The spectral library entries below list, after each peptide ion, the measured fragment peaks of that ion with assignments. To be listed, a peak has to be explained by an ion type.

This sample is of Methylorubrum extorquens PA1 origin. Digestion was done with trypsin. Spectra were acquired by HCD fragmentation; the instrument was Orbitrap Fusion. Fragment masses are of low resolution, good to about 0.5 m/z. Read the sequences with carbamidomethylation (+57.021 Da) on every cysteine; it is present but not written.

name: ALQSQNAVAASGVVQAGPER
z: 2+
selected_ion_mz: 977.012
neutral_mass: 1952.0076
mz: [400.22, 458.24, 459.29, 529.29, 625.25, 657.43, 658.61, 685.44, 696.39, 713.54, 756.40, 812.42, 999.61, 1000.76, 1070.66, 1141.66]
intensity: [24, 74, 19, 42, 26, 55, 26, 20, 30, 24, 46, 54, 100, 60, 30, 54]
label: ["b4", "y4", "y4 M+1", "y5", "b6-17", "y6", "y6 M+1", "a7", "b7-17", "y15(2+) or b7", "y7", "b8", "y10", "y10 M+1", "y11", "y12"]
Certainty: very high

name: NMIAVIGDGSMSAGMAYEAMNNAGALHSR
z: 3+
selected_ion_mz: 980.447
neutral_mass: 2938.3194
mz: [175.22, 218.05, 228.06, 244.15, 246.02, 331.15, 359.15, 399.27, 430.28, 512.37, 529.26, 882.56, 991.77, 1149.59, 1206.29, 1270.61, 1291.12, 1433.69]
intensity: [11, 26, 12, 13, 100, 11, 98, 11, 81, 21, 61, 32, 17, 65, 40, 21, 14, 12]
label: ["y1", "a2", "b2-18", "y2-18", "b2", "a3", "b3", "y3", "b4", "y4", "b5", "y17(2+)", "y19(2+) or b20-18(2+)", "y23(2+)", "y24(2+)", "y12", "y26(2+)", "y13"]
Certainty: very high

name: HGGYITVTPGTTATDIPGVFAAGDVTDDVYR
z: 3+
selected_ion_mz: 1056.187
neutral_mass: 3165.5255
mz: [136.15, 175.11, 338.10, 437.24, 528.22, 552.21, 629.32, 667.39, 679.46, 710.41, 711.35, 728.32, 729.35, 768.34, 791.64, 811.43, 812.44, 829.46, 867.46, 982.51, 1039.49, 1040.56, 1110.55, 1111.59, 1181.53, 1182.67, 1328.73, 1427.77, 1472.79, 1581.80, 1582.75, 1585.88, 1586.86]
intensity: [4, 5, 12, 6, 10, 10, 11, 4, 7, 12, 6, 42, 16, 11, 100, 24, 8, 38, 11, 7, 31, 20, 12, 8, 9, 7, 7, 4, 4, 10, 7, 9, 8]
label: ["immonium Y", "y1", "y2", "y3", "b5", "y4", "b6", "y5", "b14(2+)", "b7-18", "b7-18 M+1", "b7", "b7 M+1", "y6", "y15(2+)", "b8-18", "b8-18 M+1", "b8", "y7", "y8", "y9", "y9 M+1", "y10", "y10 M+1", "y11", "y11 M+1", "y12", "y13", "b15", "y15", "y15 M+1", "b16", "b16 M+1"]
Certainty: very high

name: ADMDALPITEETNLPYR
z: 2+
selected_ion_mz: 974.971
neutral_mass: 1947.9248
mz: [157.20, 159.08, 175.13, 300.11, 318.18, 415.25, 433.11, 435.28, 436.20, 486.22, 504.25, 505.27, 617.25, 618.50, 662.33, 666.91, 723.75, 763.45, 892.64, 1021.52, 1122.63, 1186.68, 1332.75, 1445.82]
intensity: [22, 12, 11, 42, 43, 17, 43, 70, 27, 50, 82, 23, 22, 15, 9, 46, 10, 13, 24, 21, 15, 19, 100, 16]
label: ["y1-18", "a2", "y1", "b3-18", "b3", "b4-18", "b4", "y3", "y3 M+1", "b5-18", "b5", "b5 M+1", "b6", "y10(2+)", "y5", "y11(2+)", "y12(2+)", "y6", "y7", "y8", "y9", "b11", "y11", "y12"]
Certainty: very high

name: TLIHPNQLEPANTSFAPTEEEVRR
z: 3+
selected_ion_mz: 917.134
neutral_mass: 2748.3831
mz: [110.23, 187.11, 215.30, 344.80, 437.33, 465.25, 466.21, 802.39, 808.39, 852.75, 899.60, 900.59, 911.38, 1037.68, 1046.64, 1047.57, 1094.84, 1143.32, 1212.04, 1268.36]
intensity: [3, 4, 3, 3, 6, 13, 4, 21, 21, 11, 6, 12, 5, 2, 3, 1, 7, 100, 10, 5]
label: ["immonium H", "a2", "b2", "y5(2+)", "a4", "b4", "b4 M+1", "y21-18(3+) or y21-17(3+)", "y21(3+)", "y15(2+)", "b8-18", "b8-17 or y7-18", "precursor-18(3+)", "y18(2+)", "b9", "b9 M+1", "y19(2+)", "y20(2+)", "y21(2+)", "y22(2+)"]
Certainty: very high